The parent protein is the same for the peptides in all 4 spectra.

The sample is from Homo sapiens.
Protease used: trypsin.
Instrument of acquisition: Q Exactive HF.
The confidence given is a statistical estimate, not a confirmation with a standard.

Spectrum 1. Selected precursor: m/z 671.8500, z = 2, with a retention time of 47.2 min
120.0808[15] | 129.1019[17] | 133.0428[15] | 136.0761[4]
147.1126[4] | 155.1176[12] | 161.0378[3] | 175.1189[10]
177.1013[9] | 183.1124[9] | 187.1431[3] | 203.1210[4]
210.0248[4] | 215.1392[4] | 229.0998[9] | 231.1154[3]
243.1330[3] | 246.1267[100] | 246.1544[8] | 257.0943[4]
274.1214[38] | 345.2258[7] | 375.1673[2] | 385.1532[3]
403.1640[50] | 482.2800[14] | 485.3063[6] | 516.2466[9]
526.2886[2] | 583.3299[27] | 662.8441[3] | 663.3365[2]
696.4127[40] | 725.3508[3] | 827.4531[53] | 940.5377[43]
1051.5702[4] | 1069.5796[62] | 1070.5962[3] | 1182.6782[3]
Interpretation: C[Carbamidomethyl]LELMLTHVAR [99%]
Peak labels: 175.1189 y1, 246.1544 y2, 345.2258 y3, 482.2800 y4, 583.3299 y5, 696.4127 y6, 827.4531 y7, 940.5377 y8, 1069.5796 y9, 274.1214 b2, 403.1640 b3, 516.2466 b4, 1051.5702 y9-H2O, 526.2886 y9-H2O 2+, 385.1532 b3-H2O, 133.0428 a1, 246.1267 a2, 375.1673 a3, 662.8441 parent-H2O 2+, 663.3365 parent-NH3 2+, 187.1431 internal-LT-CO, 215.1392 internal-LT, 243.1330 internal-LE

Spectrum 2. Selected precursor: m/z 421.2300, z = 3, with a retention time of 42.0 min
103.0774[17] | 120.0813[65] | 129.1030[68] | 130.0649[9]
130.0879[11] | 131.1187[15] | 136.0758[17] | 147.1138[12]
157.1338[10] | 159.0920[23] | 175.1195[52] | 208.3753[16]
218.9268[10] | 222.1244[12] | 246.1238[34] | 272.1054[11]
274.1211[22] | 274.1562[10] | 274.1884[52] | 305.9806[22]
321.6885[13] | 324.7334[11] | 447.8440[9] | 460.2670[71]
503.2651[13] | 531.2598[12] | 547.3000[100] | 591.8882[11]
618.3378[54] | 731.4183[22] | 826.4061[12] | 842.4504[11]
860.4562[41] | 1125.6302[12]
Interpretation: LC[Carbamidomethyl]KELASWVR [99%]
Peak labels: 175.1195 y1, 274.1884 y2, 460.2670 y3, 547.3000 y4, 274.1562 y4 2+, 618.3378 y5, 731.4183 y6, 860.4562 y7, 274.1211 b2, 531.2598 b4, 222.1244 y3-NH3 2+, 842.4504 y7-H2O, 246.1238 a2, 503.2651 a4, 159.0920 imm. W

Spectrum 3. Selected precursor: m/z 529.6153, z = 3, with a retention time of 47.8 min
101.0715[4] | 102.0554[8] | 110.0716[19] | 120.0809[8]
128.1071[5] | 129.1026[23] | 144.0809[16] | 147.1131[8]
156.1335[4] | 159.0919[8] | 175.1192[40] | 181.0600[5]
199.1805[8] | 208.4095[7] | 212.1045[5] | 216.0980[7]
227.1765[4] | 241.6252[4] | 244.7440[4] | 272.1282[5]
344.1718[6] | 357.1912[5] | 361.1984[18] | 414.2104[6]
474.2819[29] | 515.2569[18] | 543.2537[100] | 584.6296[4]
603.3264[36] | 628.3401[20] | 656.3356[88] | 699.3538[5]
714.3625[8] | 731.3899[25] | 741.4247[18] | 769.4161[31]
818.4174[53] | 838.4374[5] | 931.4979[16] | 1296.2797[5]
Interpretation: REQELLSQELWR [99%]
Peak labels: 175.1192 y1, 361.1984 y2, 474.2819 y3, 603.3264 y4, 731.3899 y5, 818.4174 y6, 931.4979 y7, 414.2104 b3, 543.2537 b4, 272.1282 b4 2+, 656.3356 b5, 769.4161 b6, 344.1718 y2-NH3, 714.3625 y5-NH3, 357.1912 y5-H2O 2+, 838.4374 b7-H2O, 515.2569 a4, 628.3401 a5, 741.4247 a6, 199.1805 internal-LL-CO, 216.0980 internal-SQ, 227.1765 internal-LL, 101.0715 imm. Q, 102.0554 imm. E, 159.0919 imm. W

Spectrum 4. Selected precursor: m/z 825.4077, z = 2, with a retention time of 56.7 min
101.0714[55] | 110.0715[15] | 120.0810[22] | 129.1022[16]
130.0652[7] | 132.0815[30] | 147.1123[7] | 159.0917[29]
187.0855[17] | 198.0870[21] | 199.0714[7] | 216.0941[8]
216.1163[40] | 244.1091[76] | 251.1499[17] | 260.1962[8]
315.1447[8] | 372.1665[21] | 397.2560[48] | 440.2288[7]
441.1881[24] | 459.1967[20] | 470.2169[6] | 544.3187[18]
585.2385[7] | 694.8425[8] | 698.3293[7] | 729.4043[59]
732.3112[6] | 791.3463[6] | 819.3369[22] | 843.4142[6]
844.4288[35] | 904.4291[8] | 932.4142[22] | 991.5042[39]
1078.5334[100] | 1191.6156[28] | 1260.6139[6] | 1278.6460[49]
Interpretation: GWQSLSFDGGAFHLK [99%]
Peak labels: 147.1123 y1, 260.1962 y2, 397.2560 y3, 544.3187 y4, 729.4043 y7, 844.4288 y8, 991.5042 y9, 1078.5334 y10, 1191.6156 y11, 1278.6460 y12, 244.1091 b2, 372.1665 b3, 459.1967 b4, 129.1022 y1-H2O, 694.8425 y13-H2O 2+, 441.1881 b4-H2O, 216.1163 a2, 251.1499 internal-HL, 315.1447 internal-WQ, 101.0714 imm. Q, 110.0715 imm. H, 120.0810 imm. F, 159.0917 imm. W

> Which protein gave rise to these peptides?
Hydroxyproline dehydrogenase (PRODH2, Q9UF12).

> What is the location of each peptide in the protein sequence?
GWQSLSFDGGAFHLK (18-32), LCKELASWVR (169-178), CLELMLTHVAR (338-348), REQELLSQELWR (438-449).

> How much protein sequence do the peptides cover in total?
48 of 460 amino acid residues (10%).